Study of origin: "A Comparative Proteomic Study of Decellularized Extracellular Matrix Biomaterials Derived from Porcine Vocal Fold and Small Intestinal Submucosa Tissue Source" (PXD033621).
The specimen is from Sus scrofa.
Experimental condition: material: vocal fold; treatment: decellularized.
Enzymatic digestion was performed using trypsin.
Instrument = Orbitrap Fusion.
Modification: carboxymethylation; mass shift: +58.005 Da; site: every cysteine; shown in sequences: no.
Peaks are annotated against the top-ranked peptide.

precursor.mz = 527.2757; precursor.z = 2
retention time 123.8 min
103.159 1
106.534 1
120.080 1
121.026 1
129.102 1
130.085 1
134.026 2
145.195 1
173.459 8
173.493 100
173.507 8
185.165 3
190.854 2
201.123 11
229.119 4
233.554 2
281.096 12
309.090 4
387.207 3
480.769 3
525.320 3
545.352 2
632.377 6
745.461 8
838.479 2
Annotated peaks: 545.352 y4, 632.377 y5 +S, 745.461 y6 +L, 309.090 b2 +CF, 129.102 y1-18, 130.085 y1-17, 134.026 a1, 281.096 a2, 120.080 imm(F)
ID: CFLSWLVK (fairly confident, 90%)
Monoisotopic mass: 1052.5365 Da; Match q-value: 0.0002; Protein: Regulator of nonsense transcripts 1 (UPF1, A0A8D1VEP4); Neutral mass: 1052.537 Da; Order not shown by the fragments: C1-F2, W5-K8